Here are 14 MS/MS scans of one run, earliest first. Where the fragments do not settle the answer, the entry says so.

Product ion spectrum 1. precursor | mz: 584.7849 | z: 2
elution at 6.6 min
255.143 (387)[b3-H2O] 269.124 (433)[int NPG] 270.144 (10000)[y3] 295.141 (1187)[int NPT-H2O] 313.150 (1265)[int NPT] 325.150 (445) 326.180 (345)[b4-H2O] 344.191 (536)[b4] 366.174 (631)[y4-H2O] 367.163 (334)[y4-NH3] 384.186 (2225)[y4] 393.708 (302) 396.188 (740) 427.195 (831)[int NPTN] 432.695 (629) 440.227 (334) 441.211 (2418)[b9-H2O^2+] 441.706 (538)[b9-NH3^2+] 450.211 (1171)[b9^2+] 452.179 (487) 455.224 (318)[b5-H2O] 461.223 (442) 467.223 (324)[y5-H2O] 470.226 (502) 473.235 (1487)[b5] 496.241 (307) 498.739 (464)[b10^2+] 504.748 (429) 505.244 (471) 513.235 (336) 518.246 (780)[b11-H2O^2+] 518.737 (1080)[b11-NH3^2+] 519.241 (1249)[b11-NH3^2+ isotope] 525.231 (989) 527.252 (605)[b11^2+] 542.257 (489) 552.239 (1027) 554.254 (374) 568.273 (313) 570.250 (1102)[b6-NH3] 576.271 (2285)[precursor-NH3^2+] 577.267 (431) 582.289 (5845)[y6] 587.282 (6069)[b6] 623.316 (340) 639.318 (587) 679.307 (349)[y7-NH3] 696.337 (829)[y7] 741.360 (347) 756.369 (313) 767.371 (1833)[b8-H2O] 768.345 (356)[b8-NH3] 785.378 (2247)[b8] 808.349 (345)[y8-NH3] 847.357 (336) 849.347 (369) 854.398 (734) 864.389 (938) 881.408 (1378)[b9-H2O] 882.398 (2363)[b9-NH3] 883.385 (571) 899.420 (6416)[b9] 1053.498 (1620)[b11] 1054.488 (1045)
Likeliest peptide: GSKAENPTNPGP
Reliability: 0.99
Monoisotopic mass: 1167.5520 Da

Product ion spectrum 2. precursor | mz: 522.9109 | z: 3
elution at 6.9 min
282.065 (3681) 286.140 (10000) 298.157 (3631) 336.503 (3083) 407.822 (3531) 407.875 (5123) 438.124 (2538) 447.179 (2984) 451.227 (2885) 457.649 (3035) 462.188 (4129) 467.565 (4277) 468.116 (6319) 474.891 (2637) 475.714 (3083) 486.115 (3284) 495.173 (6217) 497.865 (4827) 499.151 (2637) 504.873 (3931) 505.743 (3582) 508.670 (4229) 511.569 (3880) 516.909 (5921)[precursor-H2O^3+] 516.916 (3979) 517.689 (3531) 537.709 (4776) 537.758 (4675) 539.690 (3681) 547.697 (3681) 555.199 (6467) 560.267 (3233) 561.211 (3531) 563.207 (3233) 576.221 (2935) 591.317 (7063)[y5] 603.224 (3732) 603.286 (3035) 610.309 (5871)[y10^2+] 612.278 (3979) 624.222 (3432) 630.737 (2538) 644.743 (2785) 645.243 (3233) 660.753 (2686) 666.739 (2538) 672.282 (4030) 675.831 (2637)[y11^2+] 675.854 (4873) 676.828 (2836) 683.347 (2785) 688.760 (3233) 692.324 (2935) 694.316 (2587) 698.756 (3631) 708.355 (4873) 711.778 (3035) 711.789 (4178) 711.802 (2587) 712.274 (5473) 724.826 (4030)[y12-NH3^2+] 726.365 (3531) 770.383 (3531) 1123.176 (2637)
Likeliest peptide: TDMKEANWKNSDK
Reliability: 0.60

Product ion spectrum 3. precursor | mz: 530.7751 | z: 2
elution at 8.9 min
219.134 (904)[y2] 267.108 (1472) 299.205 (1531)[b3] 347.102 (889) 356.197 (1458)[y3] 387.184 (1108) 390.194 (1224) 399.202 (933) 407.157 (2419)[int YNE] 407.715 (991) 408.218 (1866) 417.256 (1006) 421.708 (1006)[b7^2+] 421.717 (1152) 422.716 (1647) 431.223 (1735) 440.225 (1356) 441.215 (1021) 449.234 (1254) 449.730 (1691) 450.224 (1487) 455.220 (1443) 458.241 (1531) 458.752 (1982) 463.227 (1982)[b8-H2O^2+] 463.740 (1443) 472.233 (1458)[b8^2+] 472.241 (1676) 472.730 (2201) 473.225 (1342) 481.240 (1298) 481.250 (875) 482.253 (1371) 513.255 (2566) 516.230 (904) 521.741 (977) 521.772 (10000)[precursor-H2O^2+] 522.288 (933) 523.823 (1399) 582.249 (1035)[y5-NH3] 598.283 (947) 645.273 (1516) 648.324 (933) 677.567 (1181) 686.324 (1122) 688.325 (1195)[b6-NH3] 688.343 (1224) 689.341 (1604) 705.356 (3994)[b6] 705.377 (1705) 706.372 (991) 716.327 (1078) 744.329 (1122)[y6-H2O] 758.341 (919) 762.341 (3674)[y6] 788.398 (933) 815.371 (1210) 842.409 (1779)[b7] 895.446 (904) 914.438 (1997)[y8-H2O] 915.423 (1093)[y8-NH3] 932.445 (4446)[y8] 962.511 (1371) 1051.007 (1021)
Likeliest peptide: KGLYNEHTV
Reliability: 0.99
Monoisotopic mass: 1059.5349 Da

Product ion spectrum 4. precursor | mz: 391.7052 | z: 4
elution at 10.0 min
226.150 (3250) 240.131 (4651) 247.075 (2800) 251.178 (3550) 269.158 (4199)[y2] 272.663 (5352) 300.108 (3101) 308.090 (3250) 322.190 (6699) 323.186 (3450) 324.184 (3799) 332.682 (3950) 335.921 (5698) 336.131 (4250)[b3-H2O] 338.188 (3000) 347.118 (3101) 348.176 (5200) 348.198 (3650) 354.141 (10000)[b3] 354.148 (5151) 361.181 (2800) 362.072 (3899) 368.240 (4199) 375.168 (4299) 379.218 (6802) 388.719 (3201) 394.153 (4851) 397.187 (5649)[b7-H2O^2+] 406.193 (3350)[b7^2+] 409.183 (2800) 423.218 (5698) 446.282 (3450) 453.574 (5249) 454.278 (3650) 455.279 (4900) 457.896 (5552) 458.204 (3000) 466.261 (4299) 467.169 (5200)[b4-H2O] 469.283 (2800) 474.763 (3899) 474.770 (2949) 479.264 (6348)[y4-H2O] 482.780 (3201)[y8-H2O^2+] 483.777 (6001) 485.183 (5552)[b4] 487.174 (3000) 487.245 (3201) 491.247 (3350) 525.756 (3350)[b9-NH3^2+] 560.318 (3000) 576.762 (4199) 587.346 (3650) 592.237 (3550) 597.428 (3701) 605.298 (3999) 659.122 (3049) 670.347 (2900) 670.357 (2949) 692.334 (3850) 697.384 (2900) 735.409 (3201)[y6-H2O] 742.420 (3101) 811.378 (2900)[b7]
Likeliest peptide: HTDMPKTQKEVHL
Reliability: 0.90
Monoisotopic mass: 1562.7875 Da

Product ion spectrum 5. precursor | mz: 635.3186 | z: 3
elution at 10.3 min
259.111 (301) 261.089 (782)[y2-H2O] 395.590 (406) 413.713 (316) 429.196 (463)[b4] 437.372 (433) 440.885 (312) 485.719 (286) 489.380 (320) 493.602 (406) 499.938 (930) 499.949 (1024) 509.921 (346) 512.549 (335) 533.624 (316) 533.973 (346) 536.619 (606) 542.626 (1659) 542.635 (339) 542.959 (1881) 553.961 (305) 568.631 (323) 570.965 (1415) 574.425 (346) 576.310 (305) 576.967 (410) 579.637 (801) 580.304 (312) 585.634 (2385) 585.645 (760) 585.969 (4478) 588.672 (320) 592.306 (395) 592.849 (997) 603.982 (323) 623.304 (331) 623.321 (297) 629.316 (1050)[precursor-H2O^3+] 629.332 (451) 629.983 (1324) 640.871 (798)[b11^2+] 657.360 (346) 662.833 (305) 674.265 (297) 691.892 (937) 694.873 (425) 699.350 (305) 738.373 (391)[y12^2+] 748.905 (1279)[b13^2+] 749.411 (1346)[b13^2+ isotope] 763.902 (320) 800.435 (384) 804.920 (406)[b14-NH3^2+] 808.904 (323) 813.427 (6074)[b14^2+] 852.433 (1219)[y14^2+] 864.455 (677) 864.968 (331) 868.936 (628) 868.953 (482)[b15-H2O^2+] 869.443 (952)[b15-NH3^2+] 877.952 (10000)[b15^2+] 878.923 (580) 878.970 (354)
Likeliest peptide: AEEVKRLKTQPTDEEM
Reliability: 0.90
Monoisotopic mass: 1902.9357 Da

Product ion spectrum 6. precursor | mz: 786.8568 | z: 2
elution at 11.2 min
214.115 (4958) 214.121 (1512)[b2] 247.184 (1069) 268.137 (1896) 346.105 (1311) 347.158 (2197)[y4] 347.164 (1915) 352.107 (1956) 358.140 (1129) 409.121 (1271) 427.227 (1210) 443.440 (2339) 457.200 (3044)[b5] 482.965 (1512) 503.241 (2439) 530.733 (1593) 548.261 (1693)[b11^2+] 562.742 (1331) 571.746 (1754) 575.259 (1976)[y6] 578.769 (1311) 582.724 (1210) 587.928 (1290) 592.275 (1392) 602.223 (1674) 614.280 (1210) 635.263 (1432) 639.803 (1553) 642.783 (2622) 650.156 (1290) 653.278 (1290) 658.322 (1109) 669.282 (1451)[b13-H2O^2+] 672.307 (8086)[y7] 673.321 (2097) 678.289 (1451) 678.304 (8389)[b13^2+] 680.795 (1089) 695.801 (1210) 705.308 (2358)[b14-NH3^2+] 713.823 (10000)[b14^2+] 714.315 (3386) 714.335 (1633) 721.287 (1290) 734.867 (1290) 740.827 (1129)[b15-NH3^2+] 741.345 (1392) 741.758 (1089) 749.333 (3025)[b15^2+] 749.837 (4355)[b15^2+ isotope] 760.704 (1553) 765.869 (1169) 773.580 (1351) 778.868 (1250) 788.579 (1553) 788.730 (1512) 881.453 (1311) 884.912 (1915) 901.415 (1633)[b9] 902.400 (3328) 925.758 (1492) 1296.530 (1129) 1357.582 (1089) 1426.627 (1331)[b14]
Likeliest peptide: NVAGDSKNDPPMEAAG
Reliability: 0.99
Monoisotopic mass: 1571.6886 Da

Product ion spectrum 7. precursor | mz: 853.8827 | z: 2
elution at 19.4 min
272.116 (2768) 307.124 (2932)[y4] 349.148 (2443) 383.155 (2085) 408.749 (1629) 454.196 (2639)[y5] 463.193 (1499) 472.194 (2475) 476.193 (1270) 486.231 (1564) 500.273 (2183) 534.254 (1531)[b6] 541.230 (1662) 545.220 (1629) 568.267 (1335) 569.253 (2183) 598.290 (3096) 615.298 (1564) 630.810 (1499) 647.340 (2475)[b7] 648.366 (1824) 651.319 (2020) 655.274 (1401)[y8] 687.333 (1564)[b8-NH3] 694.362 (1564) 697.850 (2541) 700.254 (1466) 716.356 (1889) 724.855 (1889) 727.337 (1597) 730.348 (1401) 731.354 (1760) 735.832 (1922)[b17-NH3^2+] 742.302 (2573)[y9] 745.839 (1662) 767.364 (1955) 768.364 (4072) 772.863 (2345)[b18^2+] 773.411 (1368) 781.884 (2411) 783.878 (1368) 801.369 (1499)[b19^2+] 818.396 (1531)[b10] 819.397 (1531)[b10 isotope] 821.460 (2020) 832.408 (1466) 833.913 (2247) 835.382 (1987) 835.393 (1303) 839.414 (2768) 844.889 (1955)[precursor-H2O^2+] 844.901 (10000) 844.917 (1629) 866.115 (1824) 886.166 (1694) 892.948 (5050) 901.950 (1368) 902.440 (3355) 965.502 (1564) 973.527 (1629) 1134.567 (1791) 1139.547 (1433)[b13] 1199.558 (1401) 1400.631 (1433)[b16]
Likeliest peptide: SSSKGSLGGGFSSGGFSGGS
Reliability: 0.99
Monoisotopic mass: 1705.7544 Da

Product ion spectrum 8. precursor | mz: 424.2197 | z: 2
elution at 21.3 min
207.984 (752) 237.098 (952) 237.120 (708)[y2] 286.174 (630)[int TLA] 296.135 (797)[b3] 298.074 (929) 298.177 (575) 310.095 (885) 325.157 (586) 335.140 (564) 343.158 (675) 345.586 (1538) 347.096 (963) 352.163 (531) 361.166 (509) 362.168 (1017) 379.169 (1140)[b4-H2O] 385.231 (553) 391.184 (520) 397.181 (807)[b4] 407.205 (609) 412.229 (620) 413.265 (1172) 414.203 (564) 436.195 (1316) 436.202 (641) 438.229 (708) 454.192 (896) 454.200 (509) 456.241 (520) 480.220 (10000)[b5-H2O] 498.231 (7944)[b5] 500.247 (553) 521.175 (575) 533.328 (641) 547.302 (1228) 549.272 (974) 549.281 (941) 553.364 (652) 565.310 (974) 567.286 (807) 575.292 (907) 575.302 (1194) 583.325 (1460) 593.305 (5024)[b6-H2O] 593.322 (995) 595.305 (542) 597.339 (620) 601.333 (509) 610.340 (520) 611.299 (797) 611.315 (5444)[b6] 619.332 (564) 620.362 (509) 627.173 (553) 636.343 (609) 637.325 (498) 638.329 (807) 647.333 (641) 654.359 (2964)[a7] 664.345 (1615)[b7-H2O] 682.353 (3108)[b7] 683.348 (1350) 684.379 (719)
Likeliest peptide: HGTTTLAF
Reliability: 0.95
Monoisotopic mass: 846.4236 Da

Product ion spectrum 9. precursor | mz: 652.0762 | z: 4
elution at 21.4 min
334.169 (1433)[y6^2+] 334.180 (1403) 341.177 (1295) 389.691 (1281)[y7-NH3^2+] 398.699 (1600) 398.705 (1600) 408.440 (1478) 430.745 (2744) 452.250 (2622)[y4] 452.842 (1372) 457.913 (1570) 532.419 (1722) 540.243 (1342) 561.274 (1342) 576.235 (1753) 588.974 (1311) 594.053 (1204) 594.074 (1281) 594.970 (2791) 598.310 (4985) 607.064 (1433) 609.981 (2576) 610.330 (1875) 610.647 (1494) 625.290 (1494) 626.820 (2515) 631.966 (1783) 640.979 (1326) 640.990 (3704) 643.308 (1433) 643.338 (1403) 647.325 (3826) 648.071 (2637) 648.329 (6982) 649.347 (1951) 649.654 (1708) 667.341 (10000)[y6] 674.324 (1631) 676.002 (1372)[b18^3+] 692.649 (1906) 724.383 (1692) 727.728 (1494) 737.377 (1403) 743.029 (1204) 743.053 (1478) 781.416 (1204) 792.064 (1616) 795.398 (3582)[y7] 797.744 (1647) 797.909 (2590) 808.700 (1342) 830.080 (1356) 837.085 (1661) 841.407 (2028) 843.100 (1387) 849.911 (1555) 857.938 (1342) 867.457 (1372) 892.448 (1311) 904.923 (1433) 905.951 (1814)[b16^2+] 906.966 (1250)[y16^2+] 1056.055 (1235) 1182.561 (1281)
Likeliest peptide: TDYGKDLMEKAKTSEIQSQAKAY
Reliability: 0.60

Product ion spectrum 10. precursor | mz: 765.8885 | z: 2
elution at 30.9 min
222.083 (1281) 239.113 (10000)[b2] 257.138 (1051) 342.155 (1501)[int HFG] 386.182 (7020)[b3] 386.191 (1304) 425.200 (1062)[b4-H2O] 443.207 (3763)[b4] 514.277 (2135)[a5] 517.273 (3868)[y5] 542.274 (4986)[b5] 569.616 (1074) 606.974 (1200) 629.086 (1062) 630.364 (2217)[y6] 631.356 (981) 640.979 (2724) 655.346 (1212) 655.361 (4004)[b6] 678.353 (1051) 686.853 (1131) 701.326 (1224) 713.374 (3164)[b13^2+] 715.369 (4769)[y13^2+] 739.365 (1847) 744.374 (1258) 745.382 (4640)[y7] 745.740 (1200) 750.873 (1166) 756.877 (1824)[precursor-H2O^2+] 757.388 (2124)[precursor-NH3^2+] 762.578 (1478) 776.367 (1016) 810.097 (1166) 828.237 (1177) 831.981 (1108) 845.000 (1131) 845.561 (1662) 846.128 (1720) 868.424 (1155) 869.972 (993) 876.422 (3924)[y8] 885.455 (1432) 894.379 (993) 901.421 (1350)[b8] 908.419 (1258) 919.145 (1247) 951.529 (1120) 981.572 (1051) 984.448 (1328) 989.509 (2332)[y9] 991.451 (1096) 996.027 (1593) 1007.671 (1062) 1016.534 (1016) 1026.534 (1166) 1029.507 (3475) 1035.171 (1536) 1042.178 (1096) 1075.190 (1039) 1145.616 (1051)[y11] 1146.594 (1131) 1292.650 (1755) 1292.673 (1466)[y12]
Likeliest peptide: THFGVLMDLPRSAS
Reliability: 0.99
Monoisotopic mass: 1529.7660 Da

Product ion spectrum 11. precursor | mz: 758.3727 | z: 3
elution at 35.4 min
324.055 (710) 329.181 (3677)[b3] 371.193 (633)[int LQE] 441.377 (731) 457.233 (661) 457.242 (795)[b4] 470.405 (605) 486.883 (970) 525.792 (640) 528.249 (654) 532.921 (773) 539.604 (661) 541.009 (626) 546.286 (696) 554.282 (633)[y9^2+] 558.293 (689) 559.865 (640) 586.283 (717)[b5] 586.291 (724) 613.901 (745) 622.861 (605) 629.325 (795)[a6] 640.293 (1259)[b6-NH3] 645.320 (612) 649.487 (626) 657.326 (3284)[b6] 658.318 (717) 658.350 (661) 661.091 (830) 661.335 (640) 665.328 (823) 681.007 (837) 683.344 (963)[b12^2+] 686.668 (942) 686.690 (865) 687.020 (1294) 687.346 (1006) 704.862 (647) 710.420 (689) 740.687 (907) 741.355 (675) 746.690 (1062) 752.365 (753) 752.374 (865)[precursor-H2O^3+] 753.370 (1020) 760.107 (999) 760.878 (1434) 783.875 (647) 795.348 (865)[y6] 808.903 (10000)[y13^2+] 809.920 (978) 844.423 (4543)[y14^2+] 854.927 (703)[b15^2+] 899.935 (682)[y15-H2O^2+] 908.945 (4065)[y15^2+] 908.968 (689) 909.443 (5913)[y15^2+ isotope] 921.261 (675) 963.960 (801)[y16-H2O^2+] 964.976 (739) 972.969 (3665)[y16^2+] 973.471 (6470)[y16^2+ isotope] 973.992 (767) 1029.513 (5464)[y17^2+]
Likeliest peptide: SQLQEAPPEWKALTEMRQM
Reliability: 0.99
Monoisotopic mass: 2272.0980 Da

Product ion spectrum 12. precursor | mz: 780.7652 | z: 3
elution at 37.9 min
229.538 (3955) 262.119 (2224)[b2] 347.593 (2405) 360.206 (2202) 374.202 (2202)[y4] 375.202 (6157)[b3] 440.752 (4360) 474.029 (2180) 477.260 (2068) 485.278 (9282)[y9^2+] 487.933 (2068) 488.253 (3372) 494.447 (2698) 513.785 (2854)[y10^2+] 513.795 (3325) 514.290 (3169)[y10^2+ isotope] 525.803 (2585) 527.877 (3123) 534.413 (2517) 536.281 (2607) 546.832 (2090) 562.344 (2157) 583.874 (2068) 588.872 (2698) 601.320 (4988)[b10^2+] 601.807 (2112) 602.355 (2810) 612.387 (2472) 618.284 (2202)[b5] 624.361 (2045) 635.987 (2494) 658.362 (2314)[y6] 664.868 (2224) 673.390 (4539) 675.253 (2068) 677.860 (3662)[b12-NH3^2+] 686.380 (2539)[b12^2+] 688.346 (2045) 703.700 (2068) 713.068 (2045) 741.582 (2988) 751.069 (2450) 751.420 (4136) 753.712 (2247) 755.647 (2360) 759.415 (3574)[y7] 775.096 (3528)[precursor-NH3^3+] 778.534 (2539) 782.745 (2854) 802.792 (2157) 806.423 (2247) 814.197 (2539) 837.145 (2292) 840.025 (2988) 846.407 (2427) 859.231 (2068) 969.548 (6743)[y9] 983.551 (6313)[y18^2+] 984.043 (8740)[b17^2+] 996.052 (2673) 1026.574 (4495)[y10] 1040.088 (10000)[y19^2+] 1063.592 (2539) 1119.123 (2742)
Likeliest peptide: NFIDQTRVLNLGPITRQGVQA
Reliability: 0.90
Monoisotopic mass: 2339.2710 Da

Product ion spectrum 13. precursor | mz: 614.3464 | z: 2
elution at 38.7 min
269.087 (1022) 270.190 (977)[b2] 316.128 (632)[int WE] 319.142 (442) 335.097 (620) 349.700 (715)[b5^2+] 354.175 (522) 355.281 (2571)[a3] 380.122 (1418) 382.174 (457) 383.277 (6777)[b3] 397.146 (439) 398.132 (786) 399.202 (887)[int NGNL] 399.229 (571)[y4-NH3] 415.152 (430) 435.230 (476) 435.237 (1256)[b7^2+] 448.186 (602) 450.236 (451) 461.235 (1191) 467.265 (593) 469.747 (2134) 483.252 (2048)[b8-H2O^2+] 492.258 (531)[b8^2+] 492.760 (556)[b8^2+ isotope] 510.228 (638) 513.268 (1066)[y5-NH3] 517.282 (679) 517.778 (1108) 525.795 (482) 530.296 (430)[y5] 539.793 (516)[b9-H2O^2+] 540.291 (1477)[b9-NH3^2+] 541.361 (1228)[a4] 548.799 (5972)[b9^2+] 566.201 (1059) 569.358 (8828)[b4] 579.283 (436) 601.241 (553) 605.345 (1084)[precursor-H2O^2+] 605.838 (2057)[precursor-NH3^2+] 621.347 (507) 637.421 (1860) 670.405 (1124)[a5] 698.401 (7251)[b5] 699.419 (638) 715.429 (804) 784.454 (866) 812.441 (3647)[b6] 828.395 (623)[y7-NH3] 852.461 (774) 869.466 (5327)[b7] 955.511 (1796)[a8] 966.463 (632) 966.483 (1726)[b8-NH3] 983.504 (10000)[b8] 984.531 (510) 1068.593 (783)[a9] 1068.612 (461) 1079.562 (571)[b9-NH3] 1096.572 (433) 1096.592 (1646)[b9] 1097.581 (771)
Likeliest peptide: RLLWENGNLL
Reliability: 0.99
Monoisotopic mass: 1226.6772 Da

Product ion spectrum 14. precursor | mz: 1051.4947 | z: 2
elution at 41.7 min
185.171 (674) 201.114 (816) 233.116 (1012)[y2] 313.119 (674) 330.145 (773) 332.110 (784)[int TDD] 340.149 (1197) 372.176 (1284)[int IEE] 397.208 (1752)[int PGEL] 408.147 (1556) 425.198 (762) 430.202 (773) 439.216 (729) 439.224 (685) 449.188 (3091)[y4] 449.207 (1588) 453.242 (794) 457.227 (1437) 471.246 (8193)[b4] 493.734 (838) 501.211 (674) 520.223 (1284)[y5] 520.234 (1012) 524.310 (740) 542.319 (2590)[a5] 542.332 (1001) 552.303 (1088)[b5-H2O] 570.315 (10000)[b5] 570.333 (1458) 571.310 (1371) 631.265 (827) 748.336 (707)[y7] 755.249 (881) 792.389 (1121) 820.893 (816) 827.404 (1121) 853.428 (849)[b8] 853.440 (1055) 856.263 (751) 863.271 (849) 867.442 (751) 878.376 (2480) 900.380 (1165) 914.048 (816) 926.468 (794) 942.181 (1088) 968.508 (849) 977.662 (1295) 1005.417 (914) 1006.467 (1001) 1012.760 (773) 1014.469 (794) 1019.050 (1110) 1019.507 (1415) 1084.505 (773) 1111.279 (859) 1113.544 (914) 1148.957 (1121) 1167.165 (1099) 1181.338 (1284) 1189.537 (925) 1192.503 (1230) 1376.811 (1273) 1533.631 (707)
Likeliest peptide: VIEEVPGELMQEDLATDDV
Reliability: 0.90
Monoisotopic mass: 2100.9773 Da

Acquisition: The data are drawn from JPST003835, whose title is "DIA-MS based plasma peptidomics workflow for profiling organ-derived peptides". The sample was prepared from Mus musculus. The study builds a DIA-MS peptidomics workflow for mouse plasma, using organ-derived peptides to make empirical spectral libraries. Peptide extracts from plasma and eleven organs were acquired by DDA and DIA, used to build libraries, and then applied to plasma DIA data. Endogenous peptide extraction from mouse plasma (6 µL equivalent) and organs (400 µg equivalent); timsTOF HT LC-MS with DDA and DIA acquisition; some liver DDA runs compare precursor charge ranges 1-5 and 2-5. Conditions of this sample: material: plasma; extract: endogenous peptide extract. These are peptides measured without any protease digest. The mass spectrometer used for acquisition was timsTOF HT.